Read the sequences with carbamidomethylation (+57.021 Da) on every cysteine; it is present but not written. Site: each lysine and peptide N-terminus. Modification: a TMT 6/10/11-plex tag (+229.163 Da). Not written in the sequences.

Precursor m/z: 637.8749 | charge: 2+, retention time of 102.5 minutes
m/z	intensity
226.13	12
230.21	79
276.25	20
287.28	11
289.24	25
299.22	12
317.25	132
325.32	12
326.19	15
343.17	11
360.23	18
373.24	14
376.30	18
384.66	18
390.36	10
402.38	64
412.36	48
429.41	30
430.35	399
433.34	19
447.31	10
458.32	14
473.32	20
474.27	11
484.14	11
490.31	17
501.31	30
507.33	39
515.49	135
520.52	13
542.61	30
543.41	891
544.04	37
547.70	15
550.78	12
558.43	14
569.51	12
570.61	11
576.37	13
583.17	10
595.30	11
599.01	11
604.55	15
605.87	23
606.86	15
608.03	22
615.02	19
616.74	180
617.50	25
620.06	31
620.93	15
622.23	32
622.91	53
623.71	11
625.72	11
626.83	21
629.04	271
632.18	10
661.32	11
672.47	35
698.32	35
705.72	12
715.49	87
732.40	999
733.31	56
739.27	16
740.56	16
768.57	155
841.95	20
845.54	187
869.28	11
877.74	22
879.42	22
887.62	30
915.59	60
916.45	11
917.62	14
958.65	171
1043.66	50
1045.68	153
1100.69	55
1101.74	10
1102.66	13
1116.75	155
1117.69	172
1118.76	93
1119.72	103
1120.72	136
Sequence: SLIPQFQGR (confidence 99%)
PTMs: only the fixed ones
Theoretical neutral mass: 1273.7346 Da
Explained intensity: 65%
Protein: Integrin alpha-L (ITGAL, P20701)
Location: 658-666
Species: Homo sapiens
Neutral mass: 1273.735 Da
Interpreted peaks:
507.33  y4+
732.40  y6+
845.54  y7+
958.65  y8+
317.25  b1+
430.35  b2+
543.41  b3+
768.57  b5+
915.59  b6+
1043.66  b7+
1100.69  b8+
715.49  y6-NH3+
412.36  b2-H2O+
289.24  a1+
402.38  a2+
515.49  a3+
887.62  a6+
629.04  parent-H2O++
733.31  y6+ iso1
916.45  b6+ iso1
1101.74  b8+ iso1

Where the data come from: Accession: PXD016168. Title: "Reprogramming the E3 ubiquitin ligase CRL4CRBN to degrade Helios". Source organism: Homo sapiens. Conditions of this sample: run type: fraction series; strain: Jurkat; material: cells; health: T-cell acute lymphoblastic leukemia cell line; time: 4 hours; tmt channels: vehicle (DMSO) x3, ALV1 1 µM, ALV2 1 µM; fraction: 19. The enzyme used for digestion was trypsin. Mass spectrometer: Orbitrap Fusion Lumos. Fragmentation method: CID. Expect fragment mass errors of up to 0.5 m/z.